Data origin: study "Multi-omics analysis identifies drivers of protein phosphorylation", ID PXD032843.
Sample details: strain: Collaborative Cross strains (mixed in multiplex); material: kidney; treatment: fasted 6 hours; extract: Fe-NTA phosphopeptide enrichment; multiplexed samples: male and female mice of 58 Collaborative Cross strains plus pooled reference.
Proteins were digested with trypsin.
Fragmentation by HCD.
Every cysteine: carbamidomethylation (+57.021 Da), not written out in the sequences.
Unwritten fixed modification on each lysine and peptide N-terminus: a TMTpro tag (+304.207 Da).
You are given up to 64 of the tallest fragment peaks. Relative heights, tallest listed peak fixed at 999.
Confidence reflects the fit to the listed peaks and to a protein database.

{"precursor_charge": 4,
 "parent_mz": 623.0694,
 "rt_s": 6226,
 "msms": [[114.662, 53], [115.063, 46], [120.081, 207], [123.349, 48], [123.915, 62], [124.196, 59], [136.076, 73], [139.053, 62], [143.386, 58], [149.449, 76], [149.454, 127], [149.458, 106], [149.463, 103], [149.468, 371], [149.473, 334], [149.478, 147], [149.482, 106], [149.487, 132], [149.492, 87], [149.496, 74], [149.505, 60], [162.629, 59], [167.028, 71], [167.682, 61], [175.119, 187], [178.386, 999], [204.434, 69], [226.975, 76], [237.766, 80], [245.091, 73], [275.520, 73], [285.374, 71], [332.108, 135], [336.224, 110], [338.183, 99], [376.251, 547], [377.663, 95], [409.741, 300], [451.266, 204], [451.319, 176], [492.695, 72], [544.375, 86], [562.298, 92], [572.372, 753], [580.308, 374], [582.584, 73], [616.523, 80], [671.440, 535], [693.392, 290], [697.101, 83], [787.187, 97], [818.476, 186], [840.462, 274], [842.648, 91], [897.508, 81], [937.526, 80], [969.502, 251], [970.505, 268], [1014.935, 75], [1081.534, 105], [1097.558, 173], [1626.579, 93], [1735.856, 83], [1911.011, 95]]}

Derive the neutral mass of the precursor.
M = (m/z − 1.00728) × 4 = 2488.248 Da.

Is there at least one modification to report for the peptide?
Yes. Modification entry: oxidation on M5.

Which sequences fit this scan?
1. APVVM[Oxidation]GSSEDVQEFLEIYR, very strong, 99%

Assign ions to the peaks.
y1: 175.12
y2: 338.18
y3: 451.27
y4: 580.31
y5: 693.39
y6: 840.46
y7: 969.50
y8: 1097.56
b1: 376.25
b3: 572.37
b4: 671.44
b5: 818.48
y4-H2O: 562.30
a3: 544.38
internal-SED: 332.11
Imm-F: 120.08
Imm-Y: 136.08
y7 13C: 970.51

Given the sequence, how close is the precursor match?
Calculated m/z: 623.0693; error: +0.2 ppm.

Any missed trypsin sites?
None.

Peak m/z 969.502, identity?
m/z 969.502 is labelled y7, which refers to the last 7 residues (EFLEIYR), charge 1+.

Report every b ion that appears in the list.
b1, b3, b4 and b5.